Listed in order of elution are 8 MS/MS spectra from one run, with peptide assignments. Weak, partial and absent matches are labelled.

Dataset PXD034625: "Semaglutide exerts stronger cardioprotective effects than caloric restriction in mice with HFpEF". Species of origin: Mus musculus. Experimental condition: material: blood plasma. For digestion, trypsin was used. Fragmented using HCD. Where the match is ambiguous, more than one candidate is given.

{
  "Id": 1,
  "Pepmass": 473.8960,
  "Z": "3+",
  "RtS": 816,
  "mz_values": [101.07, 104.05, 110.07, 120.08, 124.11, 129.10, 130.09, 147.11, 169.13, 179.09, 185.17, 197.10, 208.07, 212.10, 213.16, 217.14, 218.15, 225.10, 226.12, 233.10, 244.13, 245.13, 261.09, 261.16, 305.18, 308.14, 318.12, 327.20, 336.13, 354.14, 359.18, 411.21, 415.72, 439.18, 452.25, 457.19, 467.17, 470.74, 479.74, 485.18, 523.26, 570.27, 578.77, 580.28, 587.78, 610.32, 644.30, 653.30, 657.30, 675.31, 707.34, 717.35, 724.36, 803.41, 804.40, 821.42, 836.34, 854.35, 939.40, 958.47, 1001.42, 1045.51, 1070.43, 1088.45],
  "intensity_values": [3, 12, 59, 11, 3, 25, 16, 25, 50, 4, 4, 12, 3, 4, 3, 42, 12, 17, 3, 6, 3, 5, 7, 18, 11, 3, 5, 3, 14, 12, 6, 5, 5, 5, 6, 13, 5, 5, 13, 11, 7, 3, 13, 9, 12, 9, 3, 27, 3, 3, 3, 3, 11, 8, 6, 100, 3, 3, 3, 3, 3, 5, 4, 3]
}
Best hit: IMESHPNGTFSAK selected as M+1, 99%
Explained peaks: 147.11 (y_1 +K); 218.15 (y_2 +A); 305.18 (y_3 +S); 452.25 (y_4 +F); 610.32 (y_6 +GT); 724.36 (y_7 +N); 821.42 (y_8 +P); 411.21 (y_8^2); 958.47 (y_9 +H); 479.74 (y_9^2); 1045.51 (y_10 +S); 523.26 (y_10^2); 587.78 (y_11^2 +E); 653.30 (y_12^2 +M); 245.13 (b_2 +IM); 129.10 (y_1-18); 130.09 (y_1-17); 707.34 (y_7-17); 803.41 (y_8-18); 804.40 (y_8-17); 470.74 (y_9-18^2); 578.77 (y_11-18^2); 644.30 (y_12-18^2); 217.14 (a_2); 197.10 (SH-28 internal); 212.10 (PN internal); 225.10 (SH internal); 233.10 (ME-28 internal); 261.09 (ME internal); 336.13 (ESH-18 internal); 354.14 (ESH internal); 485.18 (MESH internal); 104.05 (M immonium); 110.07 (H immonium); 120.08 (F immonium)

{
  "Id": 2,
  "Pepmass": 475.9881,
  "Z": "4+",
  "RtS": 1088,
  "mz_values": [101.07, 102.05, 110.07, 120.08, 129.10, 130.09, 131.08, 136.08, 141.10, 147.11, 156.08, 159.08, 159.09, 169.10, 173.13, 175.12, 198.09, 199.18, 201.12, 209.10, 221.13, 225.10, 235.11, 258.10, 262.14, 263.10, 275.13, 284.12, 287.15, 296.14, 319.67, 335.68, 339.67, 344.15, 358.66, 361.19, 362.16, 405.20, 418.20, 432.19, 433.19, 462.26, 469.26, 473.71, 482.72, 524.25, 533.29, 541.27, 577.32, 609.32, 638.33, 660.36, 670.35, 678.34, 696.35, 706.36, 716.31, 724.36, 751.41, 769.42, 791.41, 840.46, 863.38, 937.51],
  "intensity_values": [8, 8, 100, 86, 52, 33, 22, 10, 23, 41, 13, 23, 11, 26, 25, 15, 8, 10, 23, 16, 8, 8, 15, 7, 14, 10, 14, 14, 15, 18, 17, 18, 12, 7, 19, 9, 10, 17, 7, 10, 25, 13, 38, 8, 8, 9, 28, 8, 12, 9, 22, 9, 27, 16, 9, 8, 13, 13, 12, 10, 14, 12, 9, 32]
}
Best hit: ASHHPADFTPAVHASLDK, 99%
Explained peaks: 147.11 (y_1 +K); 262.14 (y_2 +D); 462.26 (y_4 +SL); 533.29 (y_5 +A); 670.35 (y_6 +H); 335.68 (y_6^2); 769.42 (y_7 +V); 840.46 (y_8 +A); 937.51 (y_9 +P); 469.26 (y_9^2); 159.08 (b_2 +AS); 296.14 (b_3 +H); 433.19 (b_4 +H); 716.31 (b_7 +PAD); 358.66 (b_7^2); 863.38 (b_8 +F); 432.19 (b_8^2); 482.72 (b_9^2 +T); 129.10 (y_1-18); 130.09 (y_1-17); 751.41 (y_7-18); 473.71 (b_9-18^2); 131.08 (a_2); 405.20 (a_4); 141.10 (PA-28 internal); 169.10 (PA internal); 173.13 (SL-28 internal); 201.12 (SL internal); 209.10 (HA internal); 225.10 (SH internal); 235.11 (DF-28 internal); 263.10 (DF internal); 275.13 (HH internal); 284.12 (PAD internal); 344.15 (SHH-18 internal); 362.16 (SHH internal); 110.07 (H immonium); 120.08 (F immonium)

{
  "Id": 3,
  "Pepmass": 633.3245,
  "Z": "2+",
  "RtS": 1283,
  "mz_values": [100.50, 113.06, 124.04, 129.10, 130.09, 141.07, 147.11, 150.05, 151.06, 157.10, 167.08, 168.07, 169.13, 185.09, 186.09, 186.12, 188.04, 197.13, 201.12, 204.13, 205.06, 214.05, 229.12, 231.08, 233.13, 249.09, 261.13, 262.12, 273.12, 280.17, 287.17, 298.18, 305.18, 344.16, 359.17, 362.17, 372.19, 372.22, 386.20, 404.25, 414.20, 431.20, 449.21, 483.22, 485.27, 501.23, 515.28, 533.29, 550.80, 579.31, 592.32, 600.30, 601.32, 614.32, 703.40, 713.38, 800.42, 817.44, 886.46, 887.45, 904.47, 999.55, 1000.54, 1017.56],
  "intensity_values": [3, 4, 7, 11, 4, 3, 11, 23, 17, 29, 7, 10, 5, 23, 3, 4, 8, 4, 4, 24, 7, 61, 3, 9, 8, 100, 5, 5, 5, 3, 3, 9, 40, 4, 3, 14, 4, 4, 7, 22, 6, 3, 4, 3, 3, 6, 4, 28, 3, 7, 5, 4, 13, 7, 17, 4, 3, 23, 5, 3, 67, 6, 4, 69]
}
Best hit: TM[Oxidation]LSNAVEVTGK, 99%
Explained peaks: 147.11 (y_1 +K); 204.13 (y_2 +G); 305.18 (y_3 +T); 404.25 (y_4 +V); 533.29 (y_5 +E); 703.40 (y_7 +AV); 817.44 (y_8 +N); 904.47 (y_9 +S); 1017.56 (y_10 +L); 249.09 (b_2 +TM[Oxidation]); 362.17 (b_3 +L); 449.21 (b_4 +S); 129.10 (y_1-18); 130.09 (y_1-17); 186.12 (y_2-18); 287.17 (y_3-18); 515.28 (y_5-18); 800.42 (y_8-17); 886.46 (y_9-18); 887.45 (y_9-17); 999.55 (y_10-18); 1000.54 (y_10-17); 185.09 (b_2-64); 231.08 (b_2-18); 298.18 (b_3-64); 344.16 (b_3-18); 431.20 (b_4-18); 601.32 (precursor-64^2); 186.09 (NA internal); 201.12 (LS internal); 229.12 (VE internal); 233.13 (M[Oxidation]L-28 internal); 261.13 (M[Oxidation]L internal); 273.12 (SNA internal); 372.19 (SNAV internal); 386.20 (LSNA internal); 414.20 (NAVE internal)

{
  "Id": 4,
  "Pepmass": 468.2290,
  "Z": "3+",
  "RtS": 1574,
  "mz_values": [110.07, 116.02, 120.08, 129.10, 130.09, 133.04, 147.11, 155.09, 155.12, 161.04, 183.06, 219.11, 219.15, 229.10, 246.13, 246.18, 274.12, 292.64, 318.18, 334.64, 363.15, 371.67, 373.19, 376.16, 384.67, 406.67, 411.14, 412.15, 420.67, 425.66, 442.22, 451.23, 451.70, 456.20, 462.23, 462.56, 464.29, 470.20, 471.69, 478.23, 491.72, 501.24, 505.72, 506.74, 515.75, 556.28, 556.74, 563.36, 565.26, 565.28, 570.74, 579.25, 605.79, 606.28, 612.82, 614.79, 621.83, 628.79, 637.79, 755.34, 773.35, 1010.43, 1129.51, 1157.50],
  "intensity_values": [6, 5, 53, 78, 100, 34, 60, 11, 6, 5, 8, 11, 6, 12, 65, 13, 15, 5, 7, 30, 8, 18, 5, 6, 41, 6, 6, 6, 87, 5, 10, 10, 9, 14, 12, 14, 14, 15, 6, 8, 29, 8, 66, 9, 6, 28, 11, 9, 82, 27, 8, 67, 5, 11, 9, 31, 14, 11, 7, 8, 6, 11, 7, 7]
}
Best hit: C[Carbamidomethyl]LVEKGDVAFVK, carrying a calcium ion in place of two protons (+37.947 Da) at an undetermined site, 90%
Explained peaks: 147.11 (y_1 +K); 246.18 (y_2 +V); 464.29 (y_4 +AF); 563.36 (y_5 +V); 773.35 (y_7 +GD[Cation:Ca]); 451.23 (y_8^2 +K); 515.75 (y_9^2 +E); 565.28 (y_10^2 +V); 621.83 (y_11^2 +L); 274.12 (b_2 +C[Carbamidomethyl]L); 373.19 (b_3 +V); 420.67 (b_7^2); 470.20 (b_8^2 +V); 1010.43 (b_9 +A); 505.72 (b_9^2); 1157.50 (b_10 +F); 579.25 (b_10^2); 628.79 (b_11^2 +V); 129.10 (y_1-18); 130.09 (y_1-17); 755.34 (y_7-18); 442.22 (y_8-18^2); 506.74 (y_9-18^2); 556.28 (y_10-18^2); 612.82 (y_11-18^2); 412.15 (b_7-17^2); 570.74 (b_10-17^2); 133.04 (a_1); 246.13 (a_2); 1129.51 (a_10); 462.23 (precursor-18^3); 462.56 (precursor-17^3); 219.11 (AF internal); 318.18 (VAF internal); 120.08 (F immonium)

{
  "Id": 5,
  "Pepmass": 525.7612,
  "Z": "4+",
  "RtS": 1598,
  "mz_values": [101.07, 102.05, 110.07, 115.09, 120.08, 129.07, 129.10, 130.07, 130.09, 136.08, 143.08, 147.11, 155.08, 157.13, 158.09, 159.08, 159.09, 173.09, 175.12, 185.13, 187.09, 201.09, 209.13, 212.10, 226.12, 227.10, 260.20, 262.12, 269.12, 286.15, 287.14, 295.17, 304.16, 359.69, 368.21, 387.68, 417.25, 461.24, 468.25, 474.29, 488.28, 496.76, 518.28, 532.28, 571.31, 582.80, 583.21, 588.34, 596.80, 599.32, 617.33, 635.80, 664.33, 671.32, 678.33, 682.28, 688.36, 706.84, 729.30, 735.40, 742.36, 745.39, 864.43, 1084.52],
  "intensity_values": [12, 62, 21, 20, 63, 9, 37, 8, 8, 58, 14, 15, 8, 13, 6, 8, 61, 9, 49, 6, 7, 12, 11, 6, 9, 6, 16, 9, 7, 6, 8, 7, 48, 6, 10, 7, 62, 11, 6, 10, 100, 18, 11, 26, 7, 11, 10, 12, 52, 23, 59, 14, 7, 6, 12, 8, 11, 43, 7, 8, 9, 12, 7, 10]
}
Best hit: AAWGKIGGH[Carbamidomethyl]GAEYGAEALER, 45%; [Carbamidomethyl]-AAWGKIGGHGAEYGAEALER, 15%; AAWGK[Carbamidomethyl]IGGHGAEYGAEALER, 15%
Explained peaks (top candidate): 175.12 (y_1 +R); 304.16 (y_2 +E); 417.25 (y_3 +L); 209.13 (y_3^2); 488.28 (y_4 +A); 617.33 (y_5 +E); 688.36 (y_6 +A); 745.39 (y_7 +G); 143.08 (b_2 +AA); 468.25 (b_9^2); 496.76 (b_10^2 +G); 532.28 (b_11^2 +A); 596.80 (b_12^2 +E); 678.33 (b_13^2 +Y); 706.84 (b_14^2 +G); 742.36 (b_15^2 +A); 158.09 (y_1-17); 286.15 (y_2-18); 287.14 (y_2-17); 599.32 (y_5-18); 671.32 (y_12-18^2); 115.09 (a_2); 101.07 (GA-28 internal); 129.07 (GA internal); 157.13 (AL-28 internal); 173.09 (AE-28 internal); 185.13 (AL internal); 201.09 (AE internal); 102.05 (E immonium); 110.07 (H immonium); 136.08 (Y immonium); 159.09 (W immonium)

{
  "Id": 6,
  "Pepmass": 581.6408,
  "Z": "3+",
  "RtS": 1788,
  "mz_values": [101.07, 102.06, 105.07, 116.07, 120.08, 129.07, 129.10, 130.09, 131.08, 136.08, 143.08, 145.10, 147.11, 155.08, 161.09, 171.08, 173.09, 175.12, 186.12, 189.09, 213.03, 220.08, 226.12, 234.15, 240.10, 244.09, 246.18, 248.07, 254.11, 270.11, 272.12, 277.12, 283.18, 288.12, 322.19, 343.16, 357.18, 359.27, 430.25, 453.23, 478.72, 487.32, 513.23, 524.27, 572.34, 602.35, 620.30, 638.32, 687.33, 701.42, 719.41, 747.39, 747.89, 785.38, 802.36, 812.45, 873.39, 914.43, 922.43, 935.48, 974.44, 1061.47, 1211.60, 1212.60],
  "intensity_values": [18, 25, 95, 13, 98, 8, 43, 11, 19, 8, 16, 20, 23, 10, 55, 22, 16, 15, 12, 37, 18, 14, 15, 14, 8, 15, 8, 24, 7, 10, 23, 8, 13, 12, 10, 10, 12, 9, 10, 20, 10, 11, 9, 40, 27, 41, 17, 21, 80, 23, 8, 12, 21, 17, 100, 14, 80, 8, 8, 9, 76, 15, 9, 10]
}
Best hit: KFSSSTFEQVN[Deamidated]QLVK, 90%
Explained peaks: 147.11 (y_1 +K); 246.18 (y_2 +V); 359.27 (y_3 +L); 487.32 (y_4 +Q); 602.35 (y_5 +N[Deamidated]); 701.42 (y_6 +V); 638.32 (b_6); 785.38 (b_7 +F); 914.43 (b_8 +E); 129.10 (y_1-18); 130.09 (y_1-17); 812.45 (y_7-17); 620.30 (b_6-18); 513.23 (b_9-17^2); 343.16 (QVN[Deamidated] internal); 357.18 (EQV internal); 101.07 (Q immonium); 102.06 (E immonium); 120.08 (F immonium)

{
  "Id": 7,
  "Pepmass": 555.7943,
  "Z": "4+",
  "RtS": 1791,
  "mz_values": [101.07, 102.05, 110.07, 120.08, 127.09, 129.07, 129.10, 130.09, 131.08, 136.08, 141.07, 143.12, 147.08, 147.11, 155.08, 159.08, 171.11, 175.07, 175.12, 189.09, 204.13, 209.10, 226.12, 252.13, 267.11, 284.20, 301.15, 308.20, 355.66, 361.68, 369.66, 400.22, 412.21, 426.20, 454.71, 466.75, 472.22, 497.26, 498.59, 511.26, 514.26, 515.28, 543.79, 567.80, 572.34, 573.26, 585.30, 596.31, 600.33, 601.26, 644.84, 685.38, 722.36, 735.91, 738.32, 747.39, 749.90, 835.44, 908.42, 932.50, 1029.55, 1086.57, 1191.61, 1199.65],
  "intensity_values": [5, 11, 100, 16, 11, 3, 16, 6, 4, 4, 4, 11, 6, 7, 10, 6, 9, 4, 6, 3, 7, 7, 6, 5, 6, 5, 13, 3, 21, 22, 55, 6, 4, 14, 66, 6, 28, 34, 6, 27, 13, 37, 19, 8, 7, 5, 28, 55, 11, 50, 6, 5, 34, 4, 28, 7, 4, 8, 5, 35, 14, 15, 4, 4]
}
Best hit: RAEDEHLGILGPPIHANVGD[Dehydrated]K, 90%
Explained peaks: 147.11 (y_1 +K); 301.15 (y_3 +GD[Dehydrated]); 400.22 (y_4 +V); 514.26 (y_5 +N); 585.30 (y_6 +A); 722.36 (y_7 +H); 361.68 (y_7^2); 835.44 (y_8 +I); 932.50 (y_9 +P); 466.75 (y_9^2); 1029.55 (y_10 +P); 515.28 (y_10^2); 1086.57 (y_11 +G); 543.79 (y_11^2); 1199.65 (y_12 +L); 600.33 (y_12^2); 685.38 (y_14^2 +GI); 472.22 (b_4); 601.26 (b_5 +E); 738.32 (b_6 +H); 369.66 (b_6^2); 426.20 (b_7^2 +L); 908.42 (b_8 +G); 454.71 (b_8^2); 511.26 (b_9^2 +I); 567.80 (b_10^2 +L); 1191.61 (b_11 +G); 596.31 (b_11^2); 644.84 (b_12^2 +P); 749.90 (b_14^2 +PI); 129.10 (y_1-18); 130.09 (y_1-17); 226.12 (y_2-18); 573.26 (a_5); 127.09 (GP-28 internal); 143.12 (LG-28 internal); 155.08 (GP internal); 171.11 (LG internal); 209.10 (HA internal); 252.13 (GPP internal); 267.11 (EH internal); 284.20 (LGI internal); 308.20 (PPI internal); 102.05 (E immonium); 110.07 (H immonium)

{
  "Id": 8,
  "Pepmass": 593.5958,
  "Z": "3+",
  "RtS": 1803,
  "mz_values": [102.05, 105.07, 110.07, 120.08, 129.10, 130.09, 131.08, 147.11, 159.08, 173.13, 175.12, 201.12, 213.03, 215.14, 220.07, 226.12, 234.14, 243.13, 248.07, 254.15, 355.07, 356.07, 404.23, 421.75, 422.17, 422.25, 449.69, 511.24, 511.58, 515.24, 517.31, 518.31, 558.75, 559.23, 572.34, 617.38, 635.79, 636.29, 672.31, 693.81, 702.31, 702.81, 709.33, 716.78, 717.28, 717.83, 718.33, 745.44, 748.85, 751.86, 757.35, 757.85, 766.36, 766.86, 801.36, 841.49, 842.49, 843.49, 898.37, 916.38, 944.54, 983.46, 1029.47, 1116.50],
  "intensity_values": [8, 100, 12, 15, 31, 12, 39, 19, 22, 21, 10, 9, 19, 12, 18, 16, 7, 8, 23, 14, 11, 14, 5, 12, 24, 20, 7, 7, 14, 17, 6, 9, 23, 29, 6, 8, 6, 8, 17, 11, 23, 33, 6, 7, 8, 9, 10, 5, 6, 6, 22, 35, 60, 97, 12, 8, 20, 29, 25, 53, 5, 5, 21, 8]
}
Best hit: SC[Carbamidomethyl]PGKFESEFPQISK plus a calcium ion in place of two protons (+37.947 Da), site not determined, 40%
Explained peaks: 147.11 (y_1 +K); 234.14 (y_2 +S); 572.34 (y_5 +PQI); 717.83 (y_12^2); 766.36 (y_13^2 +P); 511.24 (y_13^3); 248.07 (b_2 +SC[Carbamidomethyl]); 716.78 (b_12^2); 129.10 (y_1-18); 130.09 (y_1-17); 757.35 (y_13-18^2); 220.07 (a_2); 102.05 (E immonium); 120.08 (F immonium); 717.28 (b_12^2 M+1); 718.33 (y_12^2 M+1); 757.85 (y_13-18^2 M+1); 766.86 (y_13^2 M+1)